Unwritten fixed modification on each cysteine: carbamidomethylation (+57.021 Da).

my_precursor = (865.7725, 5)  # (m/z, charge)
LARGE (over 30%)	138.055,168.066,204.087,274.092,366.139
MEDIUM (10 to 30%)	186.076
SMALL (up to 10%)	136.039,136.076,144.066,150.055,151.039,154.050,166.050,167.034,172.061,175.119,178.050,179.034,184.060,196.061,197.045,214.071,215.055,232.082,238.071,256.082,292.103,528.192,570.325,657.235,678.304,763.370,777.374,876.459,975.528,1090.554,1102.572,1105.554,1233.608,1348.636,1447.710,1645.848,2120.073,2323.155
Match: YKGTAGNALVDGASQLVGEN(HexNAc4Hex5NeuAc2)R
Match confidence: strong
Formula: C173H282N34O93 | Bonds covered: 6 of 20 | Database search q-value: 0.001 | Protein: Fibrinogen beta chain (FGB, F6PH38) | Organism: Equus caballus
Fragment ions:
y1	175.119
b8	763.370
b9	876.459
b10	975.528
b11	1090.554
b17	1645.848
oxonium HexNAc fragment	138.055
oxonium HexNAc fragment	144.066
oxonium HexNAc-2H2O	168.066
oxonium HexNAc-H2O	186.076
oxonium HexNAc	204.087
oxonium NeuAc-H2O	274.092
oxonium NeuAc	292.103
oxonium HexHexNAc	366.139
oxonium Hex2HexNAc	528.192
oxonium HexHexNAcNeuAc	657.235
Y0	2120.073
Y1	2323.155
imm Y	136.076

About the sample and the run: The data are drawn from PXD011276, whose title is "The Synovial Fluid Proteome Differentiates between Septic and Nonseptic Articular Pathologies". The sample was taken from Equus caballus. Experimental condition: material: synovial fluid; health: osteoarthritis; extract: ProteoMiner low-abundance protein enrichment, on-bead tryptic digest. The proteins had been digested by trypsin. The instrument used was Q Exactive.